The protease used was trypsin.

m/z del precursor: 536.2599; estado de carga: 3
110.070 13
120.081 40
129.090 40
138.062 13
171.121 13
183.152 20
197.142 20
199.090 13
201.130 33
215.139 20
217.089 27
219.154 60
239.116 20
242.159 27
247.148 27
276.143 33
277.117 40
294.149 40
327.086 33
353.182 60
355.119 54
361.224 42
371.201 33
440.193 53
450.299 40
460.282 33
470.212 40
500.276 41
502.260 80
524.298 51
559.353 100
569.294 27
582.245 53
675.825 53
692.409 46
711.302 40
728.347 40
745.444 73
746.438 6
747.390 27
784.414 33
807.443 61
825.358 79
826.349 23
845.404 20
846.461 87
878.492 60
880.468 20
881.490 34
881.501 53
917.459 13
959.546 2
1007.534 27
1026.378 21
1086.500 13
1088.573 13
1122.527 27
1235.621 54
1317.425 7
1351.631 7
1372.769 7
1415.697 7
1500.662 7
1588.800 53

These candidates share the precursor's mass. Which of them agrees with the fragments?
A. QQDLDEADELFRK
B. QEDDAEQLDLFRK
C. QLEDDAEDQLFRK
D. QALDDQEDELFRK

Answer: A
b and y ions matched in the spectrum: 6 for A, 0 for B, 0 for C and 2 for D.

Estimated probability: 98%
Fragment matches: y6 at 807.443; y10 at 1235.621; b3-NH3 at 355.119; b5-H2O at 582.245; y11++ at 675.825; y5 at 692.409; imm(F) at 120.081; b6-H2O at 711.302; y8 at 1007.534; y9 at 1122.527; b2-H2O at 239.116